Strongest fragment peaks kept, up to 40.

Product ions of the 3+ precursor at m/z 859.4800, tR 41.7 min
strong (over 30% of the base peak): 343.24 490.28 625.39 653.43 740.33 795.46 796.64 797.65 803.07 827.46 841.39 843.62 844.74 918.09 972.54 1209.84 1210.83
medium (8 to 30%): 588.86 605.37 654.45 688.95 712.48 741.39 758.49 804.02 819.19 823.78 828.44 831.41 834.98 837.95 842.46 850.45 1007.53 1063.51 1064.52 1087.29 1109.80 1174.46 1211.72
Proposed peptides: {"(+229.16)-ELEAFK(+229.16)AELDTEHTQK(+229.16)": 0.99}
Chemical formula: C106[13C]12H189N24[15N]3O36; Calculated monoisotopic mass: 2575.4102 Da; Intensity explained: 23%; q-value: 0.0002; Protein match: Dysbindin (Dtnbp1, Q91WZ8); Protein positions: 165-180; Taxon: Mus musculus; Residues the ladder does not order: L2-K6, A7-E8, L9-D10, T11-E12, T14-K16
Fragment assignments: b(6)^2 588.86, y(3) 605.37, b(8)^2 688.95, y(15)^3 740.33, b(10)^2 803.07, b(12)^2 918.09, y(6) 972.54, y(15)^2 1109.80

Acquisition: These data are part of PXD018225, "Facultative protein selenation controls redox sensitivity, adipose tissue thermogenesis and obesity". Taxon: Mus musculus. Protease: trypsin. MS2 spectra: CID, acquired on LTQ Orbitrap Velos. Fragment tolerance: 0.5 m/z.